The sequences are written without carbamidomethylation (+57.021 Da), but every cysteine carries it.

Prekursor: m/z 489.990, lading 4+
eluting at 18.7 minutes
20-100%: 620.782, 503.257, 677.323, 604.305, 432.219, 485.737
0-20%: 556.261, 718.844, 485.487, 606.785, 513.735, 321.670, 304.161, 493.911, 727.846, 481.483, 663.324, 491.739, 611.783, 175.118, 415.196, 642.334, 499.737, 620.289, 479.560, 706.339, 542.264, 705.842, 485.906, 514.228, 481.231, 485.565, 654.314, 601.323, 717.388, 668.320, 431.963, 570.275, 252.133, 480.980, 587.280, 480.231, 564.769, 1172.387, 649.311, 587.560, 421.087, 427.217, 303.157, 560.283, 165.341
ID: VDRRDPNEEQ[+0.9840]LTAQER (99%)
Cleavages seen: 10 of 15 | Protein's organism: Ferrimicrobium acidiphilum | Precursor neutral mass: 1955.931 Da | Stretches of unproven order: V1-D5, P6-N7
Interpreted peaks:
* 175.118 = y1
* 252.133 = y4(2+)
* 304.161 = y2
* 321.670 = b5(2+)
* 415.196 = y3-17
* 427.217 = b7(2+)
* 432.219 = y3
* 485.487 = p-18(4+)
* 485.565 = b12(3+)
* 485.737 = p-17(4+)
* 491.739 = b8(2+)
* 503.257 = y4
* 556.261 = b9(2+)
* 587.280 = y5-17
* 604.305 = y5
* 611.783 = b10-18(2+)
* 620.782 = b10(2+)
* 642.334 = b5
* 649.311 = y11-18(2+)
* 668.320 = b11-18(2+)
* 677.323 = b11(2+)
* 717.388 = y6
* 718.844 = b12-18(2+)
* 727.846 = b12(2+)

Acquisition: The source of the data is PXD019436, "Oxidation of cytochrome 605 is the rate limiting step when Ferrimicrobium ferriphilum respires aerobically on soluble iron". In terms of species, the sample is from Ferrimicrobium acidiphilum DSM 19497. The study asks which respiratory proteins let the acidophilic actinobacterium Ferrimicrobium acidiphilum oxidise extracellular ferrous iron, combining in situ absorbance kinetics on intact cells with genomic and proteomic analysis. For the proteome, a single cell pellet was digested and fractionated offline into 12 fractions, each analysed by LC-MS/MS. Protein digestion was performed with trypsin. The instrument was Orbitrap Fusion, and the fragmentation method was HCD.